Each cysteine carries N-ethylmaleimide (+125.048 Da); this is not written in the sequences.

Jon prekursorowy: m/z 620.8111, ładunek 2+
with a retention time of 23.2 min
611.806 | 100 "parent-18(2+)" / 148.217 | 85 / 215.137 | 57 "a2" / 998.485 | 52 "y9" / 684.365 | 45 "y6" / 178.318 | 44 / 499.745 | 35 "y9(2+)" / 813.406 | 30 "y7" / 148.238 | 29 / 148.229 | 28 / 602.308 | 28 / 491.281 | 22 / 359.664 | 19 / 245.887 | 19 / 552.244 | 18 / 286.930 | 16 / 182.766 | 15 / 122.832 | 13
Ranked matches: {"EIGQEGLETHK": 0.90}
PTMs: none
Formula: C52H85N15O20
Calculated mass: 1239.6095 Da
Explained intensity: 49%

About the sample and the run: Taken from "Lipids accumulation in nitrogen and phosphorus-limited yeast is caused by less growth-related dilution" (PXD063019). Species in the dataset: Yarrowia lipolytica and Rhodotorula toruloides. Sample conditions: strain: IFO0880; material: cells; method: label-free data-dependent acquisition, Orbitrap Fusion Lumos. The proteins underwent trypsin digestion. These are HCD spectra.